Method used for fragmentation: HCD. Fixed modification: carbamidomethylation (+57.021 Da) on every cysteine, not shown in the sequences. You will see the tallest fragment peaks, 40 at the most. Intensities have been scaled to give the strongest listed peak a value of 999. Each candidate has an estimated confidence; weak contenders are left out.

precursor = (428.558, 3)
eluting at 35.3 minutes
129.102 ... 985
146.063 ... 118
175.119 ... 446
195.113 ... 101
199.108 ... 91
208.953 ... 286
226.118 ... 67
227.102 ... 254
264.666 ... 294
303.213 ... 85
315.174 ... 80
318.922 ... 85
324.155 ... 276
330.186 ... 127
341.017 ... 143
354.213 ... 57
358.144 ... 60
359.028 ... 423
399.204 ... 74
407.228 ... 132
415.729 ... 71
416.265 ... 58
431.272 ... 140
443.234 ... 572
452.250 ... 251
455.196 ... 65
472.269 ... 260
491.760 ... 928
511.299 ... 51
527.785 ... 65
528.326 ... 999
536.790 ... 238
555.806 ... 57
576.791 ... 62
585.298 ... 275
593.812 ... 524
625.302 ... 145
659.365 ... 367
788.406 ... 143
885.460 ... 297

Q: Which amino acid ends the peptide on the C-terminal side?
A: R = arginine.

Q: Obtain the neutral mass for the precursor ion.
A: Computed: 1282.652 Da. Method: (m/z − 1.00728) × 3.

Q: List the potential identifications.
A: [Acetyl]-MKPPEMPQKR
Conf.: 99%

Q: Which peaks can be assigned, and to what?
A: y1 175.119, y2 303.213, y3 431.272, y4 528.326, y4++ 264.666, y5 659.365, y5++ 330.186, y6 788.406, y7 885.460, y7++ 443.234, y8++ 491.760, y9++ 555.806, b3 399.204, b5 625.302, y4-NH3 511.299, a1 146.063, internal PP 195.113, internal PE-CO 199.108, internal PQ 226.118, internal PE 227.102, internal PPE 324.155, internal PQK 354.213, internal PEM 358.144, internal KPPE 452.250, internal PPEM 455.196

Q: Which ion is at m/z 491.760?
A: m/z 491.760 corresponds to y8++, i.e. the last 8 residues (PPEMPQKR), charge 2+.

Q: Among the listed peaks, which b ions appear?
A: b3 and b5.